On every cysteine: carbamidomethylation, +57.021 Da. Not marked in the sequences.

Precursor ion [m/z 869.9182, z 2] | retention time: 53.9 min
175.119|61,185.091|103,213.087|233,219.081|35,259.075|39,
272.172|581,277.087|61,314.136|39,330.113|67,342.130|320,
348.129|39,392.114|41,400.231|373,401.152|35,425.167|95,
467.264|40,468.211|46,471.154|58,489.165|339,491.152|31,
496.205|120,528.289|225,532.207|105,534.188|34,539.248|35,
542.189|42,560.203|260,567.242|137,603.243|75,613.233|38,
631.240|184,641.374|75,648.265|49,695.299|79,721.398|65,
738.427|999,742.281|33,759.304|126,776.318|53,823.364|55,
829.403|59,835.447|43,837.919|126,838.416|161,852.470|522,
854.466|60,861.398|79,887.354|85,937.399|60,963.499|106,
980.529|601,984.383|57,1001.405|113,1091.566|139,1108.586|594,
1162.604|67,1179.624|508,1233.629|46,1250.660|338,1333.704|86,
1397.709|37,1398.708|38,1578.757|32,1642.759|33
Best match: PDEM[Oxidation]AAQQNPLQQPR - 99%
Chemical formula: C71H115N23O26S | Monoisotopic mass: 1737.8104 Da | Error: +6.6 ppm | Intensity explained: 93% | Bonds covered: 13 of 14 | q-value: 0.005 | Protein match: Insulin-like growth factor 2 mRNA-binding protein 3 (IGF2BP3, O00425) | Taxon: Homo sapiens | Specificity: one end was not made by the enzyme | Order not fixed by the main ion series: P1-D2
Peaks accounted for:
175.119|61 (y1),185.091|103 (a2),213.087|233 (b2),219.081|35 (int. M[Oxidation]A),259.075|39 (int. EM[Oxidation]-H2O),
272.172|581 (y2),277.087|61 (int. EM[Oxidation]),314.136|39 (a3),330.113|67 (none),342.130|320 (b3),
348.129|39 (none),392.114|41 (int. DEM[Oxidation]),400.231|373 (y3),401.152|35 (none),425.167|95 (b4-CH4SO),
467.264|40 (int. PLQQ),468.211|46 (none),471.154|58 (b4-H2O),489.165|339 (b4),491.152|31 (none),
496.205|120 (b5-CH4SO),528.289|225 (y4),532.207|105 (a5),534.188|34 (none),539.248|35 (none),
542.189|42 (b5-H2O),560.203|260 (b5),567.242|137 (b6-CH4SO),603.243|75 (a6),613.233|38 (b6-H2O),
631.240|184 (b6),641.374|75 (y5),648.265|49 (none),695.299|79 (b7-CH4SO),721.398|65 (y6-NH3),
738.427|999 (y6),742.281|33 (none),759.304|126 (b7),776.318|53 (none),823.364|55 (b8-CH4SO),
829.403|59 (none),835.447|43 (y7-NH3),837.919|126 (parent-CH4SO++),838.416|161 (parent-CH4SO++ isotope),852.470|522 (y7),
854.466|60 (none),861.398|79 (parent-NH3++),887.354|85 (b8),937.399|60 (b9-CH4SO),963.499|106 (y8-NH3),
980.529|601 (y8),984.383|57 (none),1001.405|113 (b9),1091.566|139 (y9-NH3),1108.586|594 (y9),
1162.604|67 (y10-NH3),1179.624|508 (y10),1233.629|46 (y11-NH3),1250.660|338 (y11),1333.704|86 (y12-CH4SO),
1397.709|37 (y12),1398.708|38 (y12 isotope),1578.757|32 (none),1642.759|33 (none)

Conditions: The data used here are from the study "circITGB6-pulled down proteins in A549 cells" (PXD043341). Organism of origin: Homo sapiens. Conditions of this sample: strain: A549; material: cell lysate pull-down eluate. Enzyme: trypsin. Fragmentation was carried out by HCD, with Q Exactive as the instrument.